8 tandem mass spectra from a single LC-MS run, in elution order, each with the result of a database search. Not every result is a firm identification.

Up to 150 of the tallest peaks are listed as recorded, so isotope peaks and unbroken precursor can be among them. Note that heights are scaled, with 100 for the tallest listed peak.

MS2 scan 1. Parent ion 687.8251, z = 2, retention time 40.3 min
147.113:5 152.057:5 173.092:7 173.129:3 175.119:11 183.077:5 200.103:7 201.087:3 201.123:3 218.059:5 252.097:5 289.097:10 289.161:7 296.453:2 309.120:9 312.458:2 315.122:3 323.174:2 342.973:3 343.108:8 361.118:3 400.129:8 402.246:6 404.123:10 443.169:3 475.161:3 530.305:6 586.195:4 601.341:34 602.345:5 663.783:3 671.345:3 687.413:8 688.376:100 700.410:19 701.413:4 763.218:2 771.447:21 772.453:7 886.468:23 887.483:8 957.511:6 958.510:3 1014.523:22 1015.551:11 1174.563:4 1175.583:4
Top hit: EAC[+57.0215]GADAVAQINR
Posterior probability: 99%
Elemental formula: C54H91N19O21S; Source protein: Polyprenyl-pyrophosphate binding protein (yceI, Q1LJ50); Neutral mass: 1373.636 Da
Marked peaks:
173.092 → a2
175.119 → y1
183.077 → b2-H2O
200.103 → int(AQ)
201.087 → b2
218.059 → int(C[+57.0215]G)
289.097 → int(AC[+57.0215]G)
289.161 → y2
343.108 → b3-H2O
361.118 → b3
400.129 → b4-H2O
402.246 → y3
404.123 → int(C[+57.0215]GAD)
530.305 → y4
586.195 → b6-H2O
601.341 → y5
602.345 → y5 M+1
700.410 → y6
701.413 → y6 M+1
771.447 → y7
772.453 → y7 M+1
886.468 → y8
957.511 → y9
958.510 → y9 M+1
1014.523 → y10
1174.563 → y11

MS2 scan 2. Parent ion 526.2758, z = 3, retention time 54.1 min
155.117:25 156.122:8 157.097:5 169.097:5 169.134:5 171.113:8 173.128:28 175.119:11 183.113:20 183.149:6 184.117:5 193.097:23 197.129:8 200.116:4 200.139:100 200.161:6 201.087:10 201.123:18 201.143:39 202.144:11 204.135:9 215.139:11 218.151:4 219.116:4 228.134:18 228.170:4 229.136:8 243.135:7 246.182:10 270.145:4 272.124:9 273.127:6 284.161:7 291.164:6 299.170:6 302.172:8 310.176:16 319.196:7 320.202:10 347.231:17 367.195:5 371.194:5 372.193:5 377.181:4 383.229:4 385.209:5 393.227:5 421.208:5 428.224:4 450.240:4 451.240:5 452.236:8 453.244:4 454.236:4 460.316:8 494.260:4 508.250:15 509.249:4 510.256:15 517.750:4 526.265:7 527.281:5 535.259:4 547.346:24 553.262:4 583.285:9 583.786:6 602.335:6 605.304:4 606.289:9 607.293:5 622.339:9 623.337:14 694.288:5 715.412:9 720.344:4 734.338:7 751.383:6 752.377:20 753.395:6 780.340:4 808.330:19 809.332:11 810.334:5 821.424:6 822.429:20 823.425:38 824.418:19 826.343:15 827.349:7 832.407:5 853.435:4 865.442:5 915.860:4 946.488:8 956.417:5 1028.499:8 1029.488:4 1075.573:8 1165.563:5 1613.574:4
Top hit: AVQIHGGAGYIAEYK
Posterior probability: 90%
Elemental formula: C72H109N19O21; Source protein: Acyl-CoA dehydrogenase-like protein (Rmet_5908, Q1LAQ9); Neutral mass: 1575.806 Da
Marked peaks:
171.113 → b2
299.170 → b3
310.176 → y2
421.208 → y3-H2O
510.256 → y4
583.285 → y11^2+
583.786 → y11^2+ M+1
623.337 → y5
753.395 → y14^2+
1028.499 → y10
1165.563 → y11

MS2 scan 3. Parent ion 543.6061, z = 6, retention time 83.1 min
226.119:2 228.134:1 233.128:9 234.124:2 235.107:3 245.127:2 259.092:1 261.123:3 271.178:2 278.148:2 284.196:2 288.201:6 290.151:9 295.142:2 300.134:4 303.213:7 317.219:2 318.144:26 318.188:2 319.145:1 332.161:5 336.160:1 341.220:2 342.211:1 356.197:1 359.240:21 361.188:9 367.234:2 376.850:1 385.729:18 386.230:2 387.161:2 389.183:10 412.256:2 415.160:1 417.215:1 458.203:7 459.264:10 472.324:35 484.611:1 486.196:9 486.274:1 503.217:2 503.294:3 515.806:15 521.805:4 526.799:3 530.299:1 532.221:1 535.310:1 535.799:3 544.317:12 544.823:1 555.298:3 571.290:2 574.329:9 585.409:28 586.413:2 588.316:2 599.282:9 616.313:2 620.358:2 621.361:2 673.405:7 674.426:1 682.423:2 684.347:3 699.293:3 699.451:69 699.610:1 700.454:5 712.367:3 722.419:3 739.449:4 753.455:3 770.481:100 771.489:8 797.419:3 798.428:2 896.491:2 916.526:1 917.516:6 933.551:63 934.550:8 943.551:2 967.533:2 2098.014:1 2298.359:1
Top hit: IVAYTLEAENFESIHNHSAYAVIEHDKR
Posterior probability: 90%
Elemental formula: C145H218N40O46; Source protein: GTP cyclohydrolase FolE2 2 (folE2-2, Q1LK35); Neutral mass: 3255.593 Da
Marked peaks:
278.148 → y4^2+
284.196 → b3
303.213 → y2
530.299 → b5-H2O
555.298 → y4
684.347 → y5
797.419 → y6
798.428 → y6 M+1
896.491 → y7
967.533 → y8
Likely interfering peptide: GPYANLIAIR, charge 2, m/z 544.32; its peaks: y2 288.201, b3 318.144, y3 359.240, b4 389.183, y4 472.324, y5 585.409, y6 699.451, y7 770.481, y8 933.551

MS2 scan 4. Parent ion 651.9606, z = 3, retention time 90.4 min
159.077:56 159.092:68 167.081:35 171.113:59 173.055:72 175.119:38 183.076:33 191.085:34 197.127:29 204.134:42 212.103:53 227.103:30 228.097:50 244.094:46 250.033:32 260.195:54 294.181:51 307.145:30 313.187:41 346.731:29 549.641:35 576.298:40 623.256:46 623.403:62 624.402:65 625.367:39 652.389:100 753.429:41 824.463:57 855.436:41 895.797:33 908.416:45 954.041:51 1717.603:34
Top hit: MSDKDYM[+15.9949]NEAQLAFFK
Posterior probability: 75%
Not ruled out: M[+15.9949]SDKDYMNEAQLAFFK (prob. 15%)
Positional isomers that this scan does not fully resolve.
Source protein: RNA polymerase-binding transcription factor DksA (dksA, Q1LS64); Neutral mass: 1952.860 Da
Marked peaks for the leading candidate:
191.085 → a2
294.181 → y2
313.187 → y5^2+
625.367 → y5
753.429 → y6
824.463 → y7

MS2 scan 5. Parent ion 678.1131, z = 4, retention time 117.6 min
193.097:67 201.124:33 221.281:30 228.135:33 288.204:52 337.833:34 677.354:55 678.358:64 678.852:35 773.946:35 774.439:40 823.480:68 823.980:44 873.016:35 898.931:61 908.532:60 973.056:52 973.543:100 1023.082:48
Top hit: GYTTNEVEAVVSLRPQQLHDILAR
Posterior probability: 60%
Not ruled out: anything else (prob. 40%)
Neutral mass: 2708.423 Da
Marked peaks:
193.097 → a2
201.124 → int(SL)
773.946 → y13^2+
823.480 → y14^2+
823.980 → y14^2+ M+1
873.016 → y15^2+
908.532 → y16^2+
973.056 → y17^2+

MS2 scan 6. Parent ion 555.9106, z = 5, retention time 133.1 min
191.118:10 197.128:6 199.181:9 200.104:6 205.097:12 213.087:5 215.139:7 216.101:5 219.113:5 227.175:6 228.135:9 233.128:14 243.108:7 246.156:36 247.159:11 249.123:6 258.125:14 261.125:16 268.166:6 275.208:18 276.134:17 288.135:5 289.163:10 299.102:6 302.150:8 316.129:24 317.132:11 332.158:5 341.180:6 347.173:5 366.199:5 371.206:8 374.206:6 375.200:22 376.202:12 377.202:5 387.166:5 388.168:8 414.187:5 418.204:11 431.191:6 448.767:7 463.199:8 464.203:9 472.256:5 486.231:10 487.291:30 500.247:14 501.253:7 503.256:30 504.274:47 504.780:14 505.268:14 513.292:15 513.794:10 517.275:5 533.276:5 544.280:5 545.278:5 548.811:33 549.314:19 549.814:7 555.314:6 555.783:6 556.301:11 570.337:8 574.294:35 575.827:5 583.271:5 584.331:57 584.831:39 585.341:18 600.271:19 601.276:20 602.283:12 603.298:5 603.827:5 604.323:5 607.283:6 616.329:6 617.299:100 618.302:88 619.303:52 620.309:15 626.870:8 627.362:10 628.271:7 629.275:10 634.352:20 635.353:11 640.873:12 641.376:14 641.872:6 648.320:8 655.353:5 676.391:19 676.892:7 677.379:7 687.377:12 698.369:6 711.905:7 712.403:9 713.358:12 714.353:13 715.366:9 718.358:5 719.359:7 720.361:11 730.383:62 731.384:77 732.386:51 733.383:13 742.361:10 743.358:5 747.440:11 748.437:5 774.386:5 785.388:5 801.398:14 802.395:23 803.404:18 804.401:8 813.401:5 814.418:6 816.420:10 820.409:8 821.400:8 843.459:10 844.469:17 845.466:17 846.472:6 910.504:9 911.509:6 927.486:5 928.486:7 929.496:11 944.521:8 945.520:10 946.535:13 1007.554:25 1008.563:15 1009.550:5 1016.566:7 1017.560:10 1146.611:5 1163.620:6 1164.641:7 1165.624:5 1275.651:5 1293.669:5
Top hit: KLILSGFHEAALAAFGAAPYIFPDKK
Posterior probability: 99%
Elemental formula: C134H203N31O33; Source protein: Ferredoxin--NADP reductase 2 (Rmet_2452, Q1LKJ7); Neutral mass: 2774.517 Da
Marked peaks:
200.104 → int(GAA)
275.208 → y2
276.134 → int(AFG)
341.180 → int(PDK)
347.173 → int(AAFG)
374.206 → int(PYI)
448.767 → b8^2+
487.291 → y4
513.292 → b9^2+
513.794 → b9^2+ M+1
548.811 → b10^2+
549.314 → b10^2+ M+1
549.814 → b10^2+ M+2
584.331 → b11^2+
584.831 → b11^2+ M+1
603.827 → y11^2+
634.352 → y5
635.353 → y5 M+1
640.873 → b12^2+
641.376 → b12^2+ M+1
641.872 → b12^2+ M+2
676.391 → b13^2+
676.892 → b13^2+ M+1
711.905 → b14^2+
712.403 → b14^2+ M+1
747.440 → y6
748.437 → y6 M+1
910.504 → y7
911.509 → y7 M+1
1007.554 → y8
1008.563 → y8 M+1

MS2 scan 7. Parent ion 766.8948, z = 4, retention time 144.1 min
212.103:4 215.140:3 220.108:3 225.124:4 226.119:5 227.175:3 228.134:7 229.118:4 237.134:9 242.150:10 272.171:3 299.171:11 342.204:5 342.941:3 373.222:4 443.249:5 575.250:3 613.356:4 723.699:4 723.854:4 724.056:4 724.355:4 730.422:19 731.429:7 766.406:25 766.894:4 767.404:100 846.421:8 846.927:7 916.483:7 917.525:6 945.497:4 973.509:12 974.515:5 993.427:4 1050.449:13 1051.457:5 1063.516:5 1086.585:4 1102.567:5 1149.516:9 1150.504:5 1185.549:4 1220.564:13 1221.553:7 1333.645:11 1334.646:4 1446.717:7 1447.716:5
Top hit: VHAILDQHGLDYTLDWTLGGEPFLTPR
Posterior probability: 90%
Elemental formula: C141H210N36O41; Source protein: Succinyl-diaminopimelate desuccinylase (dapE, Q1LNH3); Neutral mass: 3063.550 Da
Marked peaks:
228.134 → int(LGG)
237.134 → b2
272.171 → y2
342.204 → int(ILD)
373.222 → y3
723.854 → b13-NH3^2+
724.355 → b13-NH3^2+ M+1
730.422 → y6
731.429 → y6 M+1
766.894 → precursor^4+
846.421 → b15^2+
846.927 → b15^2+ M+1
916.483 → y8
973.509 → y9
974.515 → y9 M+1
1086.585 → y10

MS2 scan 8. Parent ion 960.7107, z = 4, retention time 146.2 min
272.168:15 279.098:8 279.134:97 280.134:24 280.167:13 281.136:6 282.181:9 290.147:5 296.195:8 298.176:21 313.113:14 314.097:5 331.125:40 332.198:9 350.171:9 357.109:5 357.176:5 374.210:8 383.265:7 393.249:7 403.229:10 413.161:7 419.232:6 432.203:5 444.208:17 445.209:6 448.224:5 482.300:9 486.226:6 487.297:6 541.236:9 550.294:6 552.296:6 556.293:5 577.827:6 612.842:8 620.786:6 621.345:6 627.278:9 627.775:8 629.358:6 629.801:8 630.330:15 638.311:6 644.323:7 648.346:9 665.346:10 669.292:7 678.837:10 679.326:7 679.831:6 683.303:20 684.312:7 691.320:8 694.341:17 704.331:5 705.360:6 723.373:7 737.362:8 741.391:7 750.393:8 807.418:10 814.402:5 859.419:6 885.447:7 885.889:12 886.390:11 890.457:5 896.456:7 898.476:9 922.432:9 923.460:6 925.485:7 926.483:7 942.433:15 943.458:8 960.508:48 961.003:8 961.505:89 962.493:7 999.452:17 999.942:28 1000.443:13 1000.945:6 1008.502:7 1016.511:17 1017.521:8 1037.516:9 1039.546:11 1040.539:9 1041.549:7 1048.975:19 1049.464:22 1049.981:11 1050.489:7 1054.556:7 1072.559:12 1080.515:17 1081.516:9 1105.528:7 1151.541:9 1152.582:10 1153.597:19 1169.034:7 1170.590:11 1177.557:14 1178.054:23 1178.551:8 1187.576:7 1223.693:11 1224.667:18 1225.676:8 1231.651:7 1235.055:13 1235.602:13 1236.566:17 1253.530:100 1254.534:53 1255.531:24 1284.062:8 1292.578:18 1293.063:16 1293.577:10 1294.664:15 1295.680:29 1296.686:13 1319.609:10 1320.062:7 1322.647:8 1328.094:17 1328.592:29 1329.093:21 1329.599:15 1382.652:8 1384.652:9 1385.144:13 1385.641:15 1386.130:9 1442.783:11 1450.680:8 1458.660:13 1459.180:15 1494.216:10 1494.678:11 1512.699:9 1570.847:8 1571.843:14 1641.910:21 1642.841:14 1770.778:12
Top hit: NTDLPLSIAFLADDGSIVNIEEMKPQTEDNHC[+57.0215]PR
Posterior probability: 99%
Elemental formula: C163H259N45O58S2; Source protein: DUF192 domain-containing protein (Rmet_2898, Q1LJA5); Neutral mass: 3838.814 Da
Marked peaks:
272.168 → y2
280.167 → int(PLS-H2O)
298.176 → int(PLS)
313.113 → b3-H2O
314.097 → b3-NH3
331.125 → b3
332.198 → int(IAF)
357.176 → int(NIE)
419.232 → int(SIAF)
432.203 → y3
444.208 → b4
445.209 → b4 M+1
482.300 → int(PLSIA)
627.278 → y10^2+
627.775 → y10^2+ M+1
683.303 → y5
684.312 → y5 M+1
691.320 → y11^2+
723.373 → b7-H2O
737.362 → y18^3+
741.391 → b7
885.889 → y14^2+
886.390 → y14^2+ M+1
925.485 → b9
926.483 → b9 M+1
942.433 → y15^2+
999.452 → y16^2+
1048.975 → y17^2+
1054.556 → b10-H2O
1072.559 → b10
1105.528 → y18^2+
1169.034 → y20-NH3^2+
1170.590 → y31^3+
1177.557 → y20^2+
1178.054 → y20^2+ M+1
1178.551 → y20^2+ M+2
1235.055 → y21^2+
1253.530 → y10
1254.534 → y10 M+1
1255.531 → y10 M+2
1284.062 → y22-NH3^2+
1292.578 → y22^2+
1319.609 → y23-NH3^2+
1328.094 → y23^2+
1328.592 → y23^2+ M+1
1329.093 → y23^2+ M+2
1329.599 → y23^2+ M+3
1384.652 → y24^2+
1385.144 → y24^2+ M+1
1385.641 → y24^2+ M+2
1386.130 → y24^2+ M+3
1494.678 → y12-H2O
1512.699 → y12
1770.778 → y14

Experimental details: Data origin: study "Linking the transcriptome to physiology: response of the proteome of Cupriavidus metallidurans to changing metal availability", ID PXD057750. Sampled organism(s): Cupriavidus metallidurans CH34. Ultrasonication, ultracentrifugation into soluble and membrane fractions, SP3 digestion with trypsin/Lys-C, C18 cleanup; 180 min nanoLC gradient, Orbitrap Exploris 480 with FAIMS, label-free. Experimental condition: medium: Tris-buffered mineral salt medium with sodium gluconate. Digestion was done with trypsin. Instrument: Orbitrap Exploris 480, HCD.